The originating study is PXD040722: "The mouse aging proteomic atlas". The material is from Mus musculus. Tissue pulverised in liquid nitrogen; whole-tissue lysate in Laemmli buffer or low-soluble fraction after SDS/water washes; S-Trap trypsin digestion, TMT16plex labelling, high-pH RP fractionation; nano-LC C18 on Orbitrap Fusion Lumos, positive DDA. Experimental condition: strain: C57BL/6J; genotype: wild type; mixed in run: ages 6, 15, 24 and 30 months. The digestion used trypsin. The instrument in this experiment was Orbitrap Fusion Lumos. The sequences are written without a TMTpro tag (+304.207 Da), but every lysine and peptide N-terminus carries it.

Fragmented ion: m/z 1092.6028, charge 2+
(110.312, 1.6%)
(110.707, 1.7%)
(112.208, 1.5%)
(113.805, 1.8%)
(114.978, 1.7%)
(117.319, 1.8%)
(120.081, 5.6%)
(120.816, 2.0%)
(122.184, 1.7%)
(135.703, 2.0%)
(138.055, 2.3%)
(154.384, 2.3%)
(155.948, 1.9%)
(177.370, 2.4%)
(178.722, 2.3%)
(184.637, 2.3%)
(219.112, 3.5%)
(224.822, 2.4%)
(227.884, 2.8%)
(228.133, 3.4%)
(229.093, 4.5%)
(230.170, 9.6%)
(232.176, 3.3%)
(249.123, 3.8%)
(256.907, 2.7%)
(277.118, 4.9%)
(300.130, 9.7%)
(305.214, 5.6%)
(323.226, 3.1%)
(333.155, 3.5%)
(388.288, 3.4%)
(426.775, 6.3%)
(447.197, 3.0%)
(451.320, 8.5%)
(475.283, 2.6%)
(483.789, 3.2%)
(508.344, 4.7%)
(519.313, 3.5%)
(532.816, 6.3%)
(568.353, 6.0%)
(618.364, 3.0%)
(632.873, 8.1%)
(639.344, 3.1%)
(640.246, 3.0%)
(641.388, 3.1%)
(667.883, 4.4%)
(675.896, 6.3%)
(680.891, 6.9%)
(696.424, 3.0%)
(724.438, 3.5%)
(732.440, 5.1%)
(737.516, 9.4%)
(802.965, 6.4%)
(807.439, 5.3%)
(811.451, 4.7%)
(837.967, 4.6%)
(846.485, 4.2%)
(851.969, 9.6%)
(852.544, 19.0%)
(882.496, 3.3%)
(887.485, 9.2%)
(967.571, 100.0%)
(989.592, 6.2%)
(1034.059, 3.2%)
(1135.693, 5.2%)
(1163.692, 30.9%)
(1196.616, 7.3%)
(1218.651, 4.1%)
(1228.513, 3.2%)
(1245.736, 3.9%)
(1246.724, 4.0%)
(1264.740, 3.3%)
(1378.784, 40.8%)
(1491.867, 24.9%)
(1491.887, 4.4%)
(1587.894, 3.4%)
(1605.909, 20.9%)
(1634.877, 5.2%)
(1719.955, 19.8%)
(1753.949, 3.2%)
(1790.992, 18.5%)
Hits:
1. KDDPVTNLNNAFEV (prob. 90%)
PTMs: only the fixed ones; Molecular formula: C84[13C]14H156N20[15N]4O31; Mass error: +8.7 ppm; Bond coverage: 11 of 13; Cleavage: one end was not made by the enzyme; Residues whose order the peaks leave open: P4-V5, F12-E13
Matched peaks: b1 (737.516); b2 (852.544); b3 (967.571); b5 (1163.692); b6 (1264.740); b7 (1378.784); b8 (1491.867); b9 (1605.909); b10 (1719.955); b11 (1790.992); b13^2+ (1034.059); b6-H2O (1246.724); b7-H2O^2+ (680.891); b9-H2O (1587.894); b10-NH3^2+ (851.969); b11-NH3^2+ (887.485); a5 (1135.693); int. AF (219.112); int. NL (228.133); int. NN (229.093); int. FE-CO (249.123); int. FE (277.118); int. NNA (300.130); int. NAF (333.155); int. NNAF (447.197); int. PVTNLN (639.344); F immonium (120.081); cleaved tag (305.214)